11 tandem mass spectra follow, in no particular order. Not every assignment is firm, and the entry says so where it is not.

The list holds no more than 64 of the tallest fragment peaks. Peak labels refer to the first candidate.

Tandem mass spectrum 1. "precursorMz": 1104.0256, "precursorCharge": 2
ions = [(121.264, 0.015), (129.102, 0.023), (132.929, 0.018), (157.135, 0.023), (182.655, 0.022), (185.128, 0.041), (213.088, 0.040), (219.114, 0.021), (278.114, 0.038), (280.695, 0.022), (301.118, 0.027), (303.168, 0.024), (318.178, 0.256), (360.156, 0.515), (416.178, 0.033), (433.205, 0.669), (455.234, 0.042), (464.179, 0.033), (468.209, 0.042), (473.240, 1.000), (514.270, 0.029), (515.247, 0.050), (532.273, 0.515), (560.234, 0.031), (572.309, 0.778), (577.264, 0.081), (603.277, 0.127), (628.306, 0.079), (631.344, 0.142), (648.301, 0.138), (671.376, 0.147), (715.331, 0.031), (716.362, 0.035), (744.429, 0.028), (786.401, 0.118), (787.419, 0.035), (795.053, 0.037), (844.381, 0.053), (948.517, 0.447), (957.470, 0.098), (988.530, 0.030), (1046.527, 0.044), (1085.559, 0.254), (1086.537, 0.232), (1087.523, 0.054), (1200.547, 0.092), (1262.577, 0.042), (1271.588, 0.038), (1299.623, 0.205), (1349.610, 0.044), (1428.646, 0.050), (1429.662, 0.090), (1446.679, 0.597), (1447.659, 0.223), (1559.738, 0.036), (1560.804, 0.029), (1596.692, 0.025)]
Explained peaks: 603.28 -> y12^2, 1262.58 -> y13 +G, 1349.61 -> y14 +S, 1446.68 -> y15 +P, 1559.74 -> y16 +I, 185.13 -> b2 +AL, 648.30 -> b6, 1428.65 -> y15-18, 1429.66 -> y15-17, 715.33 -> y15-17^2, 468.21 -> b5-17, 157.14 -> a2
Proposed peptide: ALADNYIPSGSGGGKSELENVE - strong, 90%
PTMs: none
Monoisotopic mass: 2206.0390 Da
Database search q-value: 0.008

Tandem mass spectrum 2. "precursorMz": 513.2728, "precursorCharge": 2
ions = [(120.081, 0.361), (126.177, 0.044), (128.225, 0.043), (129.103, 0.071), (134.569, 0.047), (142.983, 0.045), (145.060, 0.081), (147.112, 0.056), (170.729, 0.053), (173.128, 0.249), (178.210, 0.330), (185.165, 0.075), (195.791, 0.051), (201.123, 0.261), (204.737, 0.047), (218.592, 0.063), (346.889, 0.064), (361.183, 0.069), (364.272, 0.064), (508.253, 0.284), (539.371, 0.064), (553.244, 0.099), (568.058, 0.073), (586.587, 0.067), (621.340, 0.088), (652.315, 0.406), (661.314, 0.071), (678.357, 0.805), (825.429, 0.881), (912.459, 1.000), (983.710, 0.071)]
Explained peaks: 361.18 -> y3 +EGR, 508.25 -> y4 +F, 621.34 -> y5 +L, 678.36 -> y6 +G, 825.43 -> y7 +F, 912.46 -> y8 +S, 201.12 -> b2 +IS, 173.13 -> a2, 120.08 -> imm F
Proposed peptide: ISFGLFEGR - strong, 95%
PTMs: none
Monoisotopic mass: 1024.5342 Da
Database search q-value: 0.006

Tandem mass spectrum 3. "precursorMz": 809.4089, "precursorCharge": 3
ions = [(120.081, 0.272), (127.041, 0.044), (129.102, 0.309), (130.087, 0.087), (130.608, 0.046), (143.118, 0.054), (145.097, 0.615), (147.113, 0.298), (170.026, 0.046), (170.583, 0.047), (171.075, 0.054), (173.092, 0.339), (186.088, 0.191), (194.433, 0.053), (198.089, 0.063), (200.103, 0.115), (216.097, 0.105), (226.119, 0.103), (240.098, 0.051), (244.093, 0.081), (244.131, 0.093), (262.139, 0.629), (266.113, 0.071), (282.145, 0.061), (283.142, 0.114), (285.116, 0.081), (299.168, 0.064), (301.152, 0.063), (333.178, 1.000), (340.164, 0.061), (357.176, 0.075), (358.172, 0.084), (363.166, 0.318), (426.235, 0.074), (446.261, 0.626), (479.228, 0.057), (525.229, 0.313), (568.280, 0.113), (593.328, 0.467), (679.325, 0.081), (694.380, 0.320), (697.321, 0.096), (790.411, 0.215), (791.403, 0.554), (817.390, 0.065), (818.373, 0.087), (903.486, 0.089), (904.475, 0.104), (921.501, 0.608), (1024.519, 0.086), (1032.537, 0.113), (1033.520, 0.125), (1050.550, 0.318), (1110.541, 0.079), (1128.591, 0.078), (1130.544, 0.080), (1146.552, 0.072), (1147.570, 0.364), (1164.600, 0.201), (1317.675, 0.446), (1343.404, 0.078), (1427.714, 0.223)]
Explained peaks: none made
Proposed peptide: not identified

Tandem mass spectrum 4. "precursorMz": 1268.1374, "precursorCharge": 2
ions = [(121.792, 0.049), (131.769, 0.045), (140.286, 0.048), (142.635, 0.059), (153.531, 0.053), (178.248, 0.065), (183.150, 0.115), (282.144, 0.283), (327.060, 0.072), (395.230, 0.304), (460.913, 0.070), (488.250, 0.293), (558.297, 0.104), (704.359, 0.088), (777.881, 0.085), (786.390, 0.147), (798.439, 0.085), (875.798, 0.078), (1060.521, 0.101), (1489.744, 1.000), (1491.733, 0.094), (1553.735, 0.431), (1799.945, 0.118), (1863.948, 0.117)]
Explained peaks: none made
Proposed peptide: unknown

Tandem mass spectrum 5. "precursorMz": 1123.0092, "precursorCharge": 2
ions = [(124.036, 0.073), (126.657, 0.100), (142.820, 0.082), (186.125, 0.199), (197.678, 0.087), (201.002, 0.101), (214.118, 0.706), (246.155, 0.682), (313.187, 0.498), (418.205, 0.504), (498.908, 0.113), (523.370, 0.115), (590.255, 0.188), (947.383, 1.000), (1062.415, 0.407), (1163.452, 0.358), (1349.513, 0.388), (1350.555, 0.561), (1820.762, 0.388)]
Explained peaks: none made
Proposed peptide: no reliable match

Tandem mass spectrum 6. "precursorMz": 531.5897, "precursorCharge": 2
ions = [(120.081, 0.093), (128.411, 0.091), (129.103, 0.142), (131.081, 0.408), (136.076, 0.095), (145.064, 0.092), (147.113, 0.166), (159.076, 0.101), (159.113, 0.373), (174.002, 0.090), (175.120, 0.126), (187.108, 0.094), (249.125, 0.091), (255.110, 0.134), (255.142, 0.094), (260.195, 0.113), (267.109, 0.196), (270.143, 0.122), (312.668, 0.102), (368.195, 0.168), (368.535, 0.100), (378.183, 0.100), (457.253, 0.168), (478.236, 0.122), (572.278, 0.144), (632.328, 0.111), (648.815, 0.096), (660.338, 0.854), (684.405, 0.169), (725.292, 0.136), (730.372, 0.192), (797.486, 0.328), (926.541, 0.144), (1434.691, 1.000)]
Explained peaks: none made
Proposed peptide: none found

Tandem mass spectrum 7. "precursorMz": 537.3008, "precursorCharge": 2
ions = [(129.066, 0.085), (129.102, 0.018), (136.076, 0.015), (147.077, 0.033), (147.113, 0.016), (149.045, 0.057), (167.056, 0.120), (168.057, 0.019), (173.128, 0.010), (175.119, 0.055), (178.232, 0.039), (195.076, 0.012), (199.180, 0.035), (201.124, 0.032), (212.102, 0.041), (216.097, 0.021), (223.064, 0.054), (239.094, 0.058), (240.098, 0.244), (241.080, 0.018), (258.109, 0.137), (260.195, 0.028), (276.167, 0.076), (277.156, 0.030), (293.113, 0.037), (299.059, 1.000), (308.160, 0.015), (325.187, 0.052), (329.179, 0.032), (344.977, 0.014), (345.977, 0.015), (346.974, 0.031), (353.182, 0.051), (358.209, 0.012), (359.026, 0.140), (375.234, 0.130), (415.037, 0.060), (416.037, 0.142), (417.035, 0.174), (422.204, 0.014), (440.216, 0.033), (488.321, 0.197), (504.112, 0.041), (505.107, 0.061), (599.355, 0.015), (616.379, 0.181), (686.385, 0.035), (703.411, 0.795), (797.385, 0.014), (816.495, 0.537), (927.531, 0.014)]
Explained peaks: 175.12 -> y1 +R, 276.17 -> y2 +T, 375.23 -> y3 +V, 488.32 -> y4 +I, 616.38 -> y5 +Q, 703.41 -> y6 +S, 816.50 -> y7 +I, 258.11 -> b2 +EQ, 358.21 -> y3-17, 599.36 -> y5-17, 686.39 -> y6-17, 927.53 -> y8-17, 240.10 -> b2-18, 241.08 -> b2-17, 353.18 -> b3-18, 440.22 -> b4-18, 173.13 -> IS-28 internal, 201.12 -> IS internal, 216.10 -> SQ internal, 329.18 -> QIS internal
Proposed peptide: EQISQIVTR - very strong, 99%
PTMs: none
Monoisotopic mass: 1072.5877 Da
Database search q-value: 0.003

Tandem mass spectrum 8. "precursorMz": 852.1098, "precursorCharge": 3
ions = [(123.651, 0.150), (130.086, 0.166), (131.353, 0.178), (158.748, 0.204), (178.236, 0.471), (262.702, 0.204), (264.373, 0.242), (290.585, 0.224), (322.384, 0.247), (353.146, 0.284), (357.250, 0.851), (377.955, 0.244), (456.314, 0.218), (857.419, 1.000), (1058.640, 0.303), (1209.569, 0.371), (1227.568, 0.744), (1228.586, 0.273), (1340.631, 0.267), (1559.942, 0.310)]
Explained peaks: none made
Proposed peptide: unassigned

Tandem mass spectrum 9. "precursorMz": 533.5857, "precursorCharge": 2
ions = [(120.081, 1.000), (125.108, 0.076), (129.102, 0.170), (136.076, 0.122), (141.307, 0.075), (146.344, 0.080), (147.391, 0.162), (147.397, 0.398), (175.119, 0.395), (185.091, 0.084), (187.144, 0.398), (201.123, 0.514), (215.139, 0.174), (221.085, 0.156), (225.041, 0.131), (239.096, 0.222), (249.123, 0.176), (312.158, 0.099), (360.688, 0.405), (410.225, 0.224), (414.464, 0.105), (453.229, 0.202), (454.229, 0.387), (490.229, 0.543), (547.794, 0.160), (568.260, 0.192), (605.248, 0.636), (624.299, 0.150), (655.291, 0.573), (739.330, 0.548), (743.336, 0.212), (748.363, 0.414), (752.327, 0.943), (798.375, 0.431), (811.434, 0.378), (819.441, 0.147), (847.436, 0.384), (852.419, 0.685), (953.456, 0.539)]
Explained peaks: none made
Proposed peptide: unknown

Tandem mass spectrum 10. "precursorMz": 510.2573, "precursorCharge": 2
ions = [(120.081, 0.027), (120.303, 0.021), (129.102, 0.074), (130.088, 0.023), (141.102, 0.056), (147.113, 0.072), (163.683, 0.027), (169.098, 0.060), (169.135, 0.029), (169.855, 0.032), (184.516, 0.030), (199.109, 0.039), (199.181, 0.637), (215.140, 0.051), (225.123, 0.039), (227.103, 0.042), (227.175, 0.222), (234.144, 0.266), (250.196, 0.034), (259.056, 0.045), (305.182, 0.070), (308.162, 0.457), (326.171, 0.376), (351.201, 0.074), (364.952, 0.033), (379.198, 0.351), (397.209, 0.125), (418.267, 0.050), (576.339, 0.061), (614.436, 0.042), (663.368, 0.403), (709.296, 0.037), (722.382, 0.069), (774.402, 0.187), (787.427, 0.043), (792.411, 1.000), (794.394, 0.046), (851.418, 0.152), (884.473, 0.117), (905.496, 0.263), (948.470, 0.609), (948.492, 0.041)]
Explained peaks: none made
Proposed peptide: no confident match

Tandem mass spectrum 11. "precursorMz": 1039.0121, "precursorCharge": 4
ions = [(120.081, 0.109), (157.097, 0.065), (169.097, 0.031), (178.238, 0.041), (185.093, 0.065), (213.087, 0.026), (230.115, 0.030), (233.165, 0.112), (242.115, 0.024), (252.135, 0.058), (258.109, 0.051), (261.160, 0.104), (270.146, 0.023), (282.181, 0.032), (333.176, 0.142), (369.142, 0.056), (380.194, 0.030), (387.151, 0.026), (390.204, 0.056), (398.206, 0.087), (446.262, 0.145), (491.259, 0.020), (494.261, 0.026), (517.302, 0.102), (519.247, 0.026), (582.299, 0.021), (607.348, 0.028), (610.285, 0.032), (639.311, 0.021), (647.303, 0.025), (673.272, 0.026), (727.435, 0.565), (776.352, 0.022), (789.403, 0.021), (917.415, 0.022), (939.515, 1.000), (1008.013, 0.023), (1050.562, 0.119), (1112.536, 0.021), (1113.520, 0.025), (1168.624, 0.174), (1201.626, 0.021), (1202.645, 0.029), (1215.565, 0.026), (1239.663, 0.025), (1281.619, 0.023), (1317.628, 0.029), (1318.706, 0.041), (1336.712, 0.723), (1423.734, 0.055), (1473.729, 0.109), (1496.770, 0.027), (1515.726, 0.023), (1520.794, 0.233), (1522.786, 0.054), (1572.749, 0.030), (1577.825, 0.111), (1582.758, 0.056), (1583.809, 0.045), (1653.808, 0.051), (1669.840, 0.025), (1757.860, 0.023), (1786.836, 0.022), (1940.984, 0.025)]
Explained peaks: 333.18 -> y3 +GEK, 446.26 -> y4 +L, 517.30 -> y5 +A, 727.44 -> y7 +PL, 939.52 -> y9 +PD, 1168.62 -> y11 +TQ, 1239.66 -> y12 +A, 1336.71 -> y13 +P, 1423.73 -> y14 +S, 1520.79 -> y15 +P, 1577.83 -> y16 +G, 789.40 -> y16^2, 1653.81 -> y33^2, 261.16 -> b2 +FL, 390.20 -> b3 +E, 519.25 -> b4 +E, 647.30 -> b5 +Q, 776.35 -> b6 +E, 1317.63 -> b13, 1473.73 -> b14 +R, 1669.84 -> b16 +PV, 1940.98 -> b19 +SPS, 1050.56 -> y10-17, 1318.71 -> y13-18, 233.17 -> a2, 157.10 -> GV internal, 169.10 -> PA internal, 185.09 -> SP internal, 213.09 -> PD internal, 230.12 -> TQ internal, 242.12 -> GPS internal, 252.14 -> PAT-18 internal, 258.11 -> EQ internal, 270.15 -> PAT internal, 282.18 -> PLA internal, 369.14 -> EEQ-18 internal, 387.15 -> EEQ internal, 398.21 -> PATQ internal, 494.26 -> PDPLA internal, 607.35 -> PDPLAL internal, 610.29 -> PATQPD internal, 673.27 -> PSPMME internal, 120.08 -> imm F
Proposed peptide: FLEEQEASGAGVVRPVSPSPMMEFGPSPATQPDPLALGEK - very strong, 99%
PTMs: none
Monoisotopic mass: 4152.0184 Da
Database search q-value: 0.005

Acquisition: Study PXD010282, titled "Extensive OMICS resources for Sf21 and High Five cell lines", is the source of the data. Species in the dataset: Spodoptera frugiperda and Trichoplusia ni. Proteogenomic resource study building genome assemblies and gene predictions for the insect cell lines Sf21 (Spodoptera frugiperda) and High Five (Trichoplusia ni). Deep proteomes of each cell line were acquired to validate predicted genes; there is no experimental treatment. Proteins were cut into peptides with trypsin. These are deconvoluted peaks, so an ion of higher charge, the precursor included, can appear at its 1+ m/z.